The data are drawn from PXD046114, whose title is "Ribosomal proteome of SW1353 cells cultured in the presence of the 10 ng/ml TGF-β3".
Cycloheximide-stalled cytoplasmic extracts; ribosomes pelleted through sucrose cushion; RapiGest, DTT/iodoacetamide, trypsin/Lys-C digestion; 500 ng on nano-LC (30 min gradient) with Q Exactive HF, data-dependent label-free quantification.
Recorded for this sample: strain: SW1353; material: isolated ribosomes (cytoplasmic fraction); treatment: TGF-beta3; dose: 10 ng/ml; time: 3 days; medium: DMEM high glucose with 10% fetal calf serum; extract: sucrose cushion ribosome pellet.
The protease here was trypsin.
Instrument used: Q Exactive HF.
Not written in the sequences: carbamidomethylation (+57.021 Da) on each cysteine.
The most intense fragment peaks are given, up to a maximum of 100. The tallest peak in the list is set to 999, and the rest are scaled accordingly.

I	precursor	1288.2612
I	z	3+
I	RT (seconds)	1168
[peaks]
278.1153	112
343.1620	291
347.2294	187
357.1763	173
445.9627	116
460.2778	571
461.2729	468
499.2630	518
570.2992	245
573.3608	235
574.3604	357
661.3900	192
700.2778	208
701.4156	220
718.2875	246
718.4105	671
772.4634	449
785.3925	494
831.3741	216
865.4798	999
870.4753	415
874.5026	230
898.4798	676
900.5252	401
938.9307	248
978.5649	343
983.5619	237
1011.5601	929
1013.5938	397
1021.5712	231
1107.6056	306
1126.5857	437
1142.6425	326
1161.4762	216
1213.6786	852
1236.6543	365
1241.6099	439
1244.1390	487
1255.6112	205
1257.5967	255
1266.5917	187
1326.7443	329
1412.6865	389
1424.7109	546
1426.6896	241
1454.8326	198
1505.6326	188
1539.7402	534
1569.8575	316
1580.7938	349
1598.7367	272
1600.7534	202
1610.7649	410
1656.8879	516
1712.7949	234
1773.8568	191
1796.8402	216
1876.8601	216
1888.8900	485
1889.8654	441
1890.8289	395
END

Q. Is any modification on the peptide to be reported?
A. The answer is no.

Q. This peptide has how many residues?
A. Length: 35 residues.

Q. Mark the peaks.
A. {"y3 +SLK": 347.2294, "y4 +N": 461.2729, "y5 +L": 574.3604, "y6 +S": 661.3900, "y7 +G": 718.4105, "y8 +F": 865.4798, "y9 +I": 978.5649, "y10 +E": 1107.6056, "y11 +E": 1236.6543, "y13 +GM": 1424.7109, "y14 +D": 1539.7402, "y15 +A": 1610.7649, "y16 +Y": 1773.8568, "y17 +D": 1888.8900, "y33(2+)": 1796.8402, "b4": 499.2630, "b5 +A": 570.2992, "b7 +SQ": 785.3925, "b8 +L": 898.4798, "b9 +L": 1011.5601, "b10 +D": 1126.5857, "b11 +D": 1241.6099, "b13 +GN": 1412.6865, "b15 +GE": 1598.7367, "b16 +N": 1712.7949, "a8": 870.4753, "a9": 983.5619, "int NY": 278.1153, "int NID": 343.1620}

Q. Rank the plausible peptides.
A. {"RNIDASQLLDDGNGENYVDYADGMEEIFGSLNSLK": "confident, 99%"}

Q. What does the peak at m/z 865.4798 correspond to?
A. The peak at m/z 865.4798 comes from y8, that is, the last 8 residues (FGSLNSLK), charge 1+.

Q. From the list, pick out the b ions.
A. b4, b5, b7, b8, b9, b10, b11, b13, b15 and b16.

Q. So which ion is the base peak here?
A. The annotation at m/z 865.4798 is y8, which stands for the last 8 residues (FGSLNSLK), charge 1+.

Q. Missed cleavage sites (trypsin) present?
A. No cut occurred after R1, so the count is 1.